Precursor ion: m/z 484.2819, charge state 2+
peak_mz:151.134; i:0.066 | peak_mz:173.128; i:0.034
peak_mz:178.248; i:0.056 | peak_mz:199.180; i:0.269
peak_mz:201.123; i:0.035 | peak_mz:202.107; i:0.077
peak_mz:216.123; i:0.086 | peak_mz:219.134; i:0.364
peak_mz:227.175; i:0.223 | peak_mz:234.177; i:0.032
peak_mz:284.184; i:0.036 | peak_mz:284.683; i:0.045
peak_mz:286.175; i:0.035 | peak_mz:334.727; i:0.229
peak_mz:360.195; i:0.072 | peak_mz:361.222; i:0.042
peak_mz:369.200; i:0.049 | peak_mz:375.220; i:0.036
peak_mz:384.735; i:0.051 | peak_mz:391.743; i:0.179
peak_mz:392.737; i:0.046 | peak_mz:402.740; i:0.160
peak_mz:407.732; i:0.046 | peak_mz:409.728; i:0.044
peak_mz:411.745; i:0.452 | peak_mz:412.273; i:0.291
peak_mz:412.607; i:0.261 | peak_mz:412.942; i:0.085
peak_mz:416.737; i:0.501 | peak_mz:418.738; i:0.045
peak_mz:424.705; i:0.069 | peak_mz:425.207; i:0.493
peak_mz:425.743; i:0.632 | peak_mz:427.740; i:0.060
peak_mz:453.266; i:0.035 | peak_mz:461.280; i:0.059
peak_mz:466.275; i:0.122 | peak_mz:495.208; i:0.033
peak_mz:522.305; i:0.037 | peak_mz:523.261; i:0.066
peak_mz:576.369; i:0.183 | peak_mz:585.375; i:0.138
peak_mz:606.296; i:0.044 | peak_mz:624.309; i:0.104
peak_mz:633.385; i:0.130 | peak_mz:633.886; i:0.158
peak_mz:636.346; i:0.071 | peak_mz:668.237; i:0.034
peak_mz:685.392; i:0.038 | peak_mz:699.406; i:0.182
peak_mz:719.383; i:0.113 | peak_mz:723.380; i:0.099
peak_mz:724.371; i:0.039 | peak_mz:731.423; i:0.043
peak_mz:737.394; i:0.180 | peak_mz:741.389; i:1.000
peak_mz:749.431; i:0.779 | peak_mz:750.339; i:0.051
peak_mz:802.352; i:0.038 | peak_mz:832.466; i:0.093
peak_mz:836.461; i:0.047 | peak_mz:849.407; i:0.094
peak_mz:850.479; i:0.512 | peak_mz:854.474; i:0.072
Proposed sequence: ILGTHNITV
Confidence: high, 99%
Could also be: none found
Bond coverage: 6 of 8
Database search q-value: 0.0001
Protein: Integrator complex subunit 7 (INTS7, Q9NVH2)
Residues: 898-906
Species: Homo sapiens
Observed mass: 966.549 Da
Labelled peaks:
mz,ion
199.180,a2
201.123,y2-H2O
219.134,y2
227.175,b2
375.220,b7 2+
416.737,b8-H2O 2+
418.738,y8-H2O 2+
425.743,b8 2+
427.740,y8 2+
522.305,b5
636.346,b6
723.380,y7-H2O
731.423,b7-H2O
741.389,y7
749.431,b7
832.466,b8-H2O
836.461,y8-H2O
850.479,b8
854.474,y8

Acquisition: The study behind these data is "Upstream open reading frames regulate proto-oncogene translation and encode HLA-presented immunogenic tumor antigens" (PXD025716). Sample origin: Homo sapiens. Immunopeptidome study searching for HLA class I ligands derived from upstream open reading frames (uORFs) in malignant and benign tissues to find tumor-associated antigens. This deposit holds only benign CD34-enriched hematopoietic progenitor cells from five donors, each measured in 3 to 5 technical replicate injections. Take into account that no protease digestion was applied to these peptides. Spectra were acquired by CID fragmentation.